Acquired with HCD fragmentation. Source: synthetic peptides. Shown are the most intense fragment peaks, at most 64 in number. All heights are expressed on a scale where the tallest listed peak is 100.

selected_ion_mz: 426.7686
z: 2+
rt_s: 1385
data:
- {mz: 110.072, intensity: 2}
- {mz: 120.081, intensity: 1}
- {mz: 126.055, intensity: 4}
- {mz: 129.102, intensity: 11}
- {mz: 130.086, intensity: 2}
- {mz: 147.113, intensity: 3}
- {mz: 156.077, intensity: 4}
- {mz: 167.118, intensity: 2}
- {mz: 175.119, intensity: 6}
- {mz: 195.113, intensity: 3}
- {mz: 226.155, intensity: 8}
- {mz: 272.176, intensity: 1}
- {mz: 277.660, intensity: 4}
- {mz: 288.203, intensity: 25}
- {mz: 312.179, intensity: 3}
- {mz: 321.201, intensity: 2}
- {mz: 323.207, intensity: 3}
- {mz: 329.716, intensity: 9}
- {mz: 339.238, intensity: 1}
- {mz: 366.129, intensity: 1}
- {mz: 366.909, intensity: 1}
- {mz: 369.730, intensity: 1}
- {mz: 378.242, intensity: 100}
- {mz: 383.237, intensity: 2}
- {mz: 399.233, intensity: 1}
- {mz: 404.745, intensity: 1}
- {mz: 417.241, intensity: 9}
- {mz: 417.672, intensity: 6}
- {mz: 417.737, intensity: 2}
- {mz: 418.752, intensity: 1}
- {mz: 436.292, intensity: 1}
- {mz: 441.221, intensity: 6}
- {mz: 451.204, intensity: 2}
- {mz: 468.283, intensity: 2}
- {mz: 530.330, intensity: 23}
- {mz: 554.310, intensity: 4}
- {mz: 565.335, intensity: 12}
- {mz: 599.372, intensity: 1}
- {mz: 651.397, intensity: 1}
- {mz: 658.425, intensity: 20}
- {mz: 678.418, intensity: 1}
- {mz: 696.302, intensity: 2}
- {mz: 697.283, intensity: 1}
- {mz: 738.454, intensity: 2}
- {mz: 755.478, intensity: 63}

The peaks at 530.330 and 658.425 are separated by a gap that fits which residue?
Observed 128.095, residue mass 128.095, matched to lysine (K).

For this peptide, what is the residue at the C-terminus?
R, arginine.

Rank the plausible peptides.
PPKIEIR 99%

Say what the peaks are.
- 175.119: y1
- 288.203: y2
- 417.241: y3
- 530.330: y4
- 658.425: y5
- 329.716: y5++
- 755.478: y6
- 378.242: y6++
- 195.113: b2
- 323.207: b3
- 436.292: b4
- 565.335: b5
- 678.418: b6
- 399.233: y3-H2O
- 321.201: y5-NH3++
- 738.454: y6-NH3
- 369.730: y6-NH3++
- 167.118: a2
- 226.155: PK internal
- 339.238: PKI internal
- 468.283: PKIE internal